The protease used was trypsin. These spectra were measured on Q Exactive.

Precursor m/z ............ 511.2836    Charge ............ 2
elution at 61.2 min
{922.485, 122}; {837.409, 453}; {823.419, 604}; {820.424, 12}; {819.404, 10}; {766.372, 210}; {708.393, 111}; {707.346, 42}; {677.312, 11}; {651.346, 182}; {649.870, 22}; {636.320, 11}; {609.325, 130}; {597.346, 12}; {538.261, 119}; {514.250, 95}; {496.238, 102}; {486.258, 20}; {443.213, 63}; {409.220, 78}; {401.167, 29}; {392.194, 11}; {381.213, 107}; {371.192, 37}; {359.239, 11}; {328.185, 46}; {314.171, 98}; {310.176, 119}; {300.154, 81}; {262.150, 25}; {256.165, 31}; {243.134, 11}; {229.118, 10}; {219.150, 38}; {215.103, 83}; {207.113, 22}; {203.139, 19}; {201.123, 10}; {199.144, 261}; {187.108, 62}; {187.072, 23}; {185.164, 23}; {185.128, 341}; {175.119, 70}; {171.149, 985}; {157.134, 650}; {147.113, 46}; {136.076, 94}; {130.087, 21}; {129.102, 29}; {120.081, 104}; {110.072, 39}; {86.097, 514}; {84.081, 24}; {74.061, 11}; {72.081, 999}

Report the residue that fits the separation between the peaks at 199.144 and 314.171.
For a gap of 115.027, the match is aspartate (D), with residue mass 115.027.

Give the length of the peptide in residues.
9 amino acid residues.

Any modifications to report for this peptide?
No reportable modification.

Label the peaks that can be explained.
mz,ion
147.113,y1
310.176,y2
381.213,y3
496.238,y4
609.325,y5
708.393,y6
823.419,y7
922.485,y8
199.144,b2
314.171,b3
129.102,y1-H2O
130.087,y1-NH3
171.149,a2
187.072,internal DA
187.108,internal VD-CO
201.123,internal LD-CO
215.103,internal VD
229.118,internal LD
300.154,internal LDA
328.185,internal DVL
443.213,internal DVLD
72.081,V immonium
84.081,K-NH3 immonium
86.097,L/I immonium
136.076,Y immonium

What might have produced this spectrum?
VVDVLDAYK
Match confidence: 0.99
Probable co-eluting peptide: ALADLEFSR (2+), giving y1 175.119, b2 185.128, b3 256.165, y2 262.150, b4 371.192, y3 409.220, y4 538.261, y5 651.346, y6 766.372, y7 837.409